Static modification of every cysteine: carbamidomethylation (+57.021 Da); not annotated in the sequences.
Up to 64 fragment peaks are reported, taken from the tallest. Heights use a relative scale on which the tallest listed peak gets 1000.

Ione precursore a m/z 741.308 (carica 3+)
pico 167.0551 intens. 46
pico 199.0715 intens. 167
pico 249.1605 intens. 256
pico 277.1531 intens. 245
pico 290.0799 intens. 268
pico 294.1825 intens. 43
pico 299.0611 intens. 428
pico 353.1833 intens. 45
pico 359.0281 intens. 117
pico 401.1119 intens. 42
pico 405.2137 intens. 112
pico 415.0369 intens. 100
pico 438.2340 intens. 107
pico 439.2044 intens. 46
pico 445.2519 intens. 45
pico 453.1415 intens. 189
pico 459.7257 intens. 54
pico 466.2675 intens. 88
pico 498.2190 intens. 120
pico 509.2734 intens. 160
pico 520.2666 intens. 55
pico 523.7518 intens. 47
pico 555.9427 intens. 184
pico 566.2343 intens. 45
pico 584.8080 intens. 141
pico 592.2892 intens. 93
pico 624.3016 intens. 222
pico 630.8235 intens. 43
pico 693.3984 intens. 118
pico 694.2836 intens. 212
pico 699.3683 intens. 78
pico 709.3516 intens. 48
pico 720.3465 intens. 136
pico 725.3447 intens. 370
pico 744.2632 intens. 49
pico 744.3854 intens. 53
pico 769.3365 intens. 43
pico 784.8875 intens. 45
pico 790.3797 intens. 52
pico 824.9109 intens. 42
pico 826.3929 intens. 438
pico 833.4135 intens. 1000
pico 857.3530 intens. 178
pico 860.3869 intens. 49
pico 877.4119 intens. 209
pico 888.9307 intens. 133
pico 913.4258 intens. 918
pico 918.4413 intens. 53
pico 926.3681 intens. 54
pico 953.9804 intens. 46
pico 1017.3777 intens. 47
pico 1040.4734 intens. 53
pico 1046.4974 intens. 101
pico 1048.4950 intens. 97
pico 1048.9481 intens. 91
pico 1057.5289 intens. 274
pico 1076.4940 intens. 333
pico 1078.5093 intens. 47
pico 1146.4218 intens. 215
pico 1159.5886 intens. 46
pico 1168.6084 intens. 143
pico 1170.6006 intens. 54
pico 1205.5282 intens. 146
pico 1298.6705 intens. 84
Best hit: IYQCEYCEYSTTDASGFK
Confidence: almost certain
Also possible: -
Modifications: only the fixed ones
Bond coverage: 13 of 17
From protein: Zinc finger protein 711 (ZNF711, Q9Y462)
Residues: 703-720
Taxon: Homo sapiens
Observed mass: 2220.902 Da
Stretches of unproven order: I1-Y2, C4-E5, S15-G16, F17-K18
Peak labels:
249.1605,a(2)
277.1531,b(2)
290.0799,int. CE
294.1825,y(2)
405.2137,b(3)
438.2340,y(4)
453.1415,int. CEY
509.2734,y(5)
624.3016,y(6)
694.2836,b(5)
725.3447,y(7)
826.3929,y(8)
857.3530,b(6)
913.4258,y(9)
1017.3777,b(7)
1076.4940,y(10)
1146.4218,b(8)
1205.5282,y(11)

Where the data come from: organism=Homo sapiens. Experimental condition: strain: U2OS; treatment: hydroxyurea; time: 2 h; extract: His10-SUMO-2 conjugate purification (denaturing). The protein sample was treated with trypsin for digestion. MS/MS fragmentation: HCD.